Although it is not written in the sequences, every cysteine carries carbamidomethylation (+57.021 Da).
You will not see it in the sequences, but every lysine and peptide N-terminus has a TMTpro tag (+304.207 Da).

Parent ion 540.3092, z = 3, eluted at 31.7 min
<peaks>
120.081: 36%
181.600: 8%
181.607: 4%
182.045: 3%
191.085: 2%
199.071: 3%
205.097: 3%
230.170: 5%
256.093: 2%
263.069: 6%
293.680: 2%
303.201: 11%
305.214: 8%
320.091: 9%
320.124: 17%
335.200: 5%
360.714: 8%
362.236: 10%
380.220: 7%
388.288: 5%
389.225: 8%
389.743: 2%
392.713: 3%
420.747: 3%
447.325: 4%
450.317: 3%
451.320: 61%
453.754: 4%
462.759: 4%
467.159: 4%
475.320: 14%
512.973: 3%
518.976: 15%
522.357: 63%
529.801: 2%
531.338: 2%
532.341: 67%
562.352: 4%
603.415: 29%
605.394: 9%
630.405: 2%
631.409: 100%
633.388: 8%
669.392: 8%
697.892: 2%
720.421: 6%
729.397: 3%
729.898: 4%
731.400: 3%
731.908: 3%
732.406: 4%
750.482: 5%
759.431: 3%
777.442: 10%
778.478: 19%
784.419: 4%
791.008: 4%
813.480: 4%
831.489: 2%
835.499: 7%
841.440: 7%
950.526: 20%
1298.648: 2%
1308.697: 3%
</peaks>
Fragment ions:
451.320  y1 +K
522.357  y2 +A
669.392  y3 +M(ox)
335.200  y3++
784.419  y4 +D
392.713  y4++
841.440  y5 +G
362.236  b1 +G
475.320  b2 +I
532.341  b3 +G
631.409  b4 +V
778.478  b5 +F
835.499  b6 +G
950.526  b7 +D
605.394  y3-CH4SO
303.201  y3-CH4SO++
720.421  y4-CH4SO
360.714  y4-CH4SO++
777.442  y5-CH4SO
447.325  a2
603.415  a4
750.482  a5
518.976  parent-CH4SO+++
205.097  internal FG
263.069  internal DM(ox)
320.091  internal GDM(ox)
320.124  internal FGD
467.159  internal FGDM(ox)
120.081  immonium F
305.214  tag ion
Call: GIGVFGDM(ox)AK
Estimated confidence: 99%
PTMs: oxidation on M8; Elemental formula: C60[13C]14H121N13[15N]4O20S; Monoisotopic mass: 1617.9046 Da; Bonds covered: 9 of 9; Precursor neutral mass: 1617.906 Da; Order taken from the database: none

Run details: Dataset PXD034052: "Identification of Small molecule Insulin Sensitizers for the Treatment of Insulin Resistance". The material is from Mus musculus. Recorded for this sample: multiplex: pooled TMTpro-16plex channels of mixed experimental conditions. The peptides come from proteins digested with trypsin. The spectra come from Orbitrap Eclipse, and fragmentation was by HCD.